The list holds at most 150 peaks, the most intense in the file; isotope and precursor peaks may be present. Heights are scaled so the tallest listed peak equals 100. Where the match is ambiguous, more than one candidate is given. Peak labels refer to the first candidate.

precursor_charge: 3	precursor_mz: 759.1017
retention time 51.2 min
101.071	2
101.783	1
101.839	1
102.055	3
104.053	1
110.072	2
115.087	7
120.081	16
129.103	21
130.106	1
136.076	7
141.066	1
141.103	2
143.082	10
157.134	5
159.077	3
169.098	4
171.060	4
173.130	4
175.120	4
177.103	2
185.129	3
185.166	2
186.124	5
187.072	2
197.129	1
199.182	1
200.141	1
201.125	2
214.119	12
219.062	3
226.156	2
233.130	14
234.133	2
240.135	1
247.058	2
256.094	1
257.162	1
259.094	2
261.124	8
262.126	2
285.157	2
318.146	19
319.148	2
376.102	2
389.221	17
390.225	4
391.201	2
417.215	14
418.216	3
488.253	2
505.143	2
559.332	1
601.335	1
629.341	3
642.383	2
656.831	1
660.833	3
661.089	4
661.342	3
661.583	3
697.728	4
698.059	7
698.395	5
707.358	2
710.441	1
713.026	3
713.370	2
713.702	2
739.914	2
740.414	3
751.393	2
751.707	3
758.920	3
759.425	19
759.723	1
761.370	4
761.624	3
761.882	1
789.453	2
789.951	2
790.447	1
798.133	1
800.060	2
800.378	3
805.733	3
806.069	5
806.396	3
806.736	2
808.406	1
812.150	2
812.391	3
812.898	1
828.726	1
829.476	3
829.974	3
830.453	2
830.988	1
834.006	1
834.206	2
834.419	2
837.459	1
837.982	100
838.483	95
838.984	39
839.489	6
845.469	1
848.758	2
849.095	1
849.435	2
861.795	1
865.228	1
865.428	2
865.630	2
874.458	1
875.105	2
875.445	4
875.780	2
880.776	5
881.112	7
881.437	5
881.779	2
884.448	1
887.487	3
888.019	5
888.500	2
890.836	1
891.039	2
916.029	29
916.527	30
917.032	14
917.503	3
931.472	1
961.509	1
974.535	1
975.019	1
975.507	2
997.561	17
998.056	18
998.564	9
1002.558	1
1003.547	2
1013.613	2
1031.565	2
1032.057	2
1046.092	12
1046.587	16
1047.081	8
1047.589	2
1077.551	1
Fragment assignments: 175.120 is y(1) | 642.383 is y(6) | 739.914 is y(12)(2+) | 789.453 is y(13)(2+) | 837.982 is y(14)(2+) | 916.029 is y(16)(2+) | 997.561 is y(17)(2+) | 1046.092 is y(18)(2+) | 697.728 is y(18)(3+) | 185.129 is b(2) | 601.335 is b(6) | 1031.565 is b(10) | 829.476 is y(14)-NH3(2+) | 157.134 is a(2) | 141.103 is internal-AP-CO | 169.098 is internal-AP | 197.129 is internal-VP | 233.130 is internal-PY-CO | 261.124 is internal-PY | 318.146 is internal-PYG | 417.215 is internal-PYGV | 120.081 is F immonium | 136.076 is Y immonium | 234.133 is internal-PY-CO 13C | 262.126 is internal-PY 13C | 319.148 is internal-PYG 13C | 418.216 is internal-PYGV 13C | 698.059 is y(18)(3+) 13C | 698.395 is y(18)(3+) 13C2 | 740.414 is y(12)(2+) 13C | 789.951 is y(13)(2+) 13C | 790.447 is y(13)(2+) 13C2 | 829.974 is y(14)-NH3(2+) 13C | 838.483 is y(14)(2+) 13C | 838.984 is y(14)(2+) 13C2 | 839.489 is y(14)(2+) 13C3 | 916.527 is y(16)(2+) 13C | 917.032 is y(16)(2+) 13C2 | 998.056 is y(17)(2+) 13C | 998.564 is y(17)(2+) 13C2 | 1046.587 is y(18)(2+) 13C | 1047.081 is y(18)(2+) 13C2 | 1047.589 is y(18)(2+) 13C3
Suggested sequence: LAPYGVPVFSFWLRPSGLLR
Chance of being right: 0.90
Modified residues: none
Monoisotopic mass: 2274.2677 Da
Precursor mass error: +6.8 ppm
Matched intensity: 63%
Bonds covered: 9 of 19
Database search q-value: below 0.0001
Protein match: Tetraacyldisaccharide 4'-kinase (lpxK, Q728Y4)
Taxon: Nitratidesulfovibrio vulgaris
Observed mass: 2274.283 Da
Order not fixed by the main ion series: L1-A2, G5-V6, F9-S10, F11-R14, P15-L19

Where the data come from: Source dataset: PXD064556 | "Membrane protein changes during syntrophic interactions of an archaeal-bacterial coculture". Species listed for the study: Nitratidesulfovibrio vulgaris str. Hildenborough and Methanococcus maripaludis S2. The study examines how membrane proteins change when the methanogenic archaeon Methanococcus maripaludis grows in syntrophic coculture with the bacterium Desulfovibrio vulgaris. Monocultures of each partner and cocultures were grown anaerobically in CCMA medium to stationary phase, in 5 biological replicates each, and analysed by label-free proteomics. Sample details: material: whole cells; medium: CCMA medium, anaerobic, 37 °C; time: stationary phase. Proteins were cut into peptides with trypsin. Spectra were acquired by HCD fragmentation; the instrument was Orbitrap Exploris 480.